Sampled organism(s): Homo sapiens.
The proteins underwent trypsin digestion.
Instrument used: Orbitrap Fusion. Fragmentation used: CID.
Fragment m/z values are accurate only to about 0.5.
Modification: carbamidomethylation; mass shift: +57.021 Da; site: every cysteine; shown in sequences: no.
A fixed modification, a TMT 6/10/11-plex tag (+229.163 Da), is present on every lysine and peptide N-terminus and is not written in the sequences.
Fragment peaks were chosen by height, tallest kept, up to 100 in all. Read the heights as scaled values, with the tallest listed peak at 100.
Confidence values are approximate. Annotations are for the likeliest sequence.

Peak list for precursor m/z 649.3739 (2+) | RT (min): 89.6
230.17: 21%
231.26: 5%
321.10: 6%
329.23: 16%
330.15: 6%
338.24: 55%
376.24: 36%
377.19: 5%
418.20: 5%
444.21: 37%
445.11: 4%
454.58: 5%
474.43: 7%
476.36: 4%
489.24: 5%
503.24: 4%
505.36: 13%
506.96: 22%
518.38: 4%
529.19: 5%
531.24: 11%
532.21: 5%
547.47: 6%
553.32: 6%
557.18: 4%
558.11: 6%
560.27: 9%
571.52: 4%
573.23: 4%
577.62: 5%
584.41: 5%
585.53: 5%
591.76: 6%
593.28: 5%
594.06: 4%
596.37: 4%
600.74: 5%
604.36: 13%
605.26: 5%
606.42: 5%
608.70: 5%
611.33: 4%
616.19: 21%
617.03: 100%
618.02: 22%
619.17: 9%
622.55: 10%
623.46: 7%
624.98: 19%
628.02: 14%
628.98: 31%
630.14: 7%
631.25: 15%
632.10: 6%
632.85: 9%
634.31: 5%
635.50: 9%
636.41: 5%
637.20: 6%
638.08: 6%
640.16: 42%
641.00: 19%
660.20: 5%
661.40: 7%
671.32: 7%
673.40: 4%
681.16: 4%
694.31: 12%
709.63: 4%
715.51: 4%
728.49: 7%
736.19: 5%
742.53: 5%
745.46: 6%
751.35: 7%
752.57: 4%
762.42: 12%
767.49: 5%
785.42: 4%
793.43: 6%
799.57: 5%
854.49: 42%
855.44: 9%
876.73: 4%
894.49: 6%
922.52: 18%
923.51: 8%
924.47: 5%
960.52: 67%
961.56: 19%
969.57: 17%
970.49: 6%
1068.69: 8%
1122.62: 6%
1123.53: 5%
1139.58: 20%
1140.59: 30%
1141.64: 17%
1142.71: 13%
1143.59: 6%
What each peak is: 329.23 is b1+; 376.24 is y1+; 377.19 is y1+ iso1; 444.21 is b2+; 445.11 is b2+ iso1; 503.24 is a3+; 505.36 is y2+; 531.24 is b3+; 604.36 is y3+; 605.26 is y3+ iso1; 640.16 is precursor-H2O++; 694.31 is b4+; 767.49 is y4+; 793.43 is b5+; 854.49 is y5+; 855.44 is y5+ iso1; 894.49 is a6+; 922.52 is b6+; 923.51 is b6+ iso1; 969.57 is y6+; 970.49 is y6+ iso1
Proposed peptides:
1. VDSYVEK [99%]
Modified residues: only the fixed ones; Mass error: +0.1 ppm; Explained intensity: 27%; Bond coverage: 6 of 6; Organism: Homo sapiens